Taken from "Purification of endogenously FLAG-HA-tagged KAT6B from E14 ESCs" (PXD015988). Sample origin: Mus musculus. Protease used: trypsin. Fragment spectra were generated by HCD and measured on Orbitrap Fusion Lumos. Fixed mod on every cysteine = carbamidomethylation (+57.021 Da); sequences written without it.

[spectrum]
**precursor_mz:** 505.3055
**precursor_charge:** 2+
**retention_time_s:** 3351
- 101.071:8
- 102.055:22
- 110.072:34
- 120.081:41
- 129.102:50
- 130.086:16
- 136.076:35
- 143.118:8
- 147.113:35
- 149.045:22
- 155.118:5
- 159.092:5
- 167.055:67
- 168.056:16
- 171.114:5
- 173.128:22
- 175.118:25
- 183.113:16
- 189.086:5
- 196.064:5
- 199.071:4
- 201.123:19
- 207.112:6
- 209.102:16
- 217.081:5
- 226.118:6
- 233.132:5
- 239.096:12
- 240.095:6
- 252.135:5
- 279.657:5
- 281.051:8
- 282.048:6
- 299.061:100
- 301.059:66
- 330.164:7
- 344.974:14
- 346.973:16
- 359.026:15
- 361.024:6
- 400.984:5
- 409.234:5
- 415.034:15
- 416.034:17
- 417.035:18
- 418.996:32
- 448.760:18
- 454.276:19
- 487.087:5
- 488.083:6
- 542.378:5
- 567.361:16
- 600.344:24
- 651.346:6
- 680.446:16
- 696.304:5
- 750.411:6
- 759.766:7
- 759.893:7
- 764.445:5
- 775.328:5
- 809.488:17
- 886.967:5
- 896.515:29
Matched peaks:
102.055	imm. E
110.072	imm. H
129.102	y1-H2O+
130.086	y1-NH3+
147.113	y1+
173.128	a2+
183.113	b2-H2O+
201.123	b2+
330.164	b3+
448.760	y8++
454.276	y4+
567.361	y5+
680.446	y6+
809.488	y7+
896.515	y8+
Rank 1: LSELLHAVK
Match confidence: 0.99
Elemental formula: C46H80N12O13; Error: -0.3 ppm; Intensity explained: 32%; Backbone bonds with an ion: 6 of 8; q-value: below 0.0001; Protein: Nucleolar pre-ribosomal-associated protein 1 (Urb1, Q571H0); Location: 1412-1420; Taxon: Mus musculus; Stretches of unproven order: H6-V8